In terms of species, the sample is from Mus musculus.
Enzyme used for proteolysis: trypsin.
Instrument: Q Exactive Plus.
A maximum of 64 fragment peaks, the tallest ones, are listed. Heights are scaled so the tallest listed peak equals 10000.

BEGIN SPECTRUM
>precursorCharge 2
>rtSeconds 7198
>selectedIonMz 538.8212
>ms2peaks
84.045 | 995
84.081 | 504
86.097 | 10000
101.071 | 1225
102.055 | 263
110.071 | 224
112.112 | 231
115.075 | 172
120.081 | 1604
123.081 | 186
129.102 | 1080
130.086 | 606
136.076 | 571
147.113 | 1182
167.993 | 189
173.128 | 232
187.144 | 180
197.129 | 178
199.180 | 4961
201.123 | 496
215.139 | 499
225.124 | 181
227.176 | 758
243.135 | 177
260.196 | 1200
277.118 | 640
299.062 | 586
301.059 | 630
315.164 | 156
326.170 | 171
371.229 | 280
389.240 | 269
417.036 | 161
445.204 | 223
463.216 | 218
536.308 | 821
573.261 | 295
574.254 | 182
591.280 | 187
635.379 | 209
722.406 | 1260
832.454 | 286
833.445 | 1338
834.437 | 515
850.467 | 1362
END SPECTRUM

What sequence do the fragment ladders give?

Precursor: m/z 538.8212; charge: 2+; neutral mass: 1075.628 Da.

y-ion series, C-terminus onward, starting at 19.018 (water plus a proton):
y1 147.113: +128.095 = K
y2 260.196: +113.083 = L/I
y3 389.240: +129.044 = E
y4 536.308: +147.068 = F
y5 635.379: +99.071 = V
y6 722.406: +87.027 = S
y7 850.467: +128.061 = Q
Mass difference, last y ion to MH+: 226.17 = possibly L/I + L/I

Result: [226.17]QSVFELK, incomplete where a mass is shown. Read L as L or I.

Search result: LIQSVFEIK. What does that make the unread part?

Gap 226.17 -> LI (226.168)
Its calculated mass is 1075.628 Da, and the precursor gives 1075.628.

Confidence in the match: high, 99%
Annotated peaks:
147.113,y(1)
260.196,y(2)
389.240,y(3)
536.308,y(4)
635.379,y(5)
722.406,y(6)
850.467,y(7)
227.176,b(2)
129.102,y(1)-H2O
130.086,y(1)-NH3
371.229,y(3)-H2O
832.454,y(7)-H2O
833.445,y(7)-NH3
199.180,a(2)
215.139,int(EI-CO)
225.124,int(EI-H2O)
243.135,int(EI)
277.118,int(FE)
315.164,int(QSV)
463.216,int(SVFE)
84.045,immonium E-H2O
84.081,immonium K-NH3
86.097,immonium L/I
101.071,immonium Q
102.055,immonium E
120.081,immonium F